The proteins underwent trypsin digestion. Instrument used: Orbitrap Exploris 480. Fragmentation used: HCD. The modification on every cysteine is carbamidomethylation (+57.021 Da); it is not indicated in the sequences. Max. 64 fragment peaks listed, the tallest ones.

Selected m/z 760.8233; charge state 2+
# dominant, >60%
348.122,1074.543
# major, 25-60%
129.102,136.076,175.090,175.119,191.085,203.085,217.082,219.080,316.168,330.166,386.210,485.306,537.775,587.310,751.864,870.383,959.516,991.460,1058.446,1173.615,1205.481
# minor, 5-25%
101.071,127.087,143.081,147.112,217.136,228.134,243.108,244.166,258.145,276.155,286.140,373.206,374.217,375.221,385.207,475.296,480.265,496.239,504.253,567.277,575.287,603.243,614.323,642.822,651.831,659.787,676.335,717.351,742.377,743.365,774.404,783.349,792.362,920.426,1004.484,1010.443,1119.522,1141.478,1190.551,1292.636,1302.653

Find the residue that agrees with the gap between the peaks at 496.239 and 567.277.
The residue mass of alanine (A) is 71.037, which matches the gap of 71.038.

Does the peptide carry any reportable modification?
Yes, specifically oxidation on M4.

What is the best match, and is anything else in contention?
AMIM[Oxidation]GMSSEAGYEK 98%

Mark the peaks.
203.085: b2; 1205.481: y11; 1058.446: y10; 136.076: Y immonium; 129.102: y1-18; 316.168: b3; 870.383: y8; 175.090: a2; 1141.478: y11-64; 147.112: y1; 276.155: y2; 496.239: y4; 258.145: y2-18; 603.243: y11^2; 567.277: y5; 659.787: y12^2; 783.349: y7

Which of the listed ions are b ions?
b2 and b3.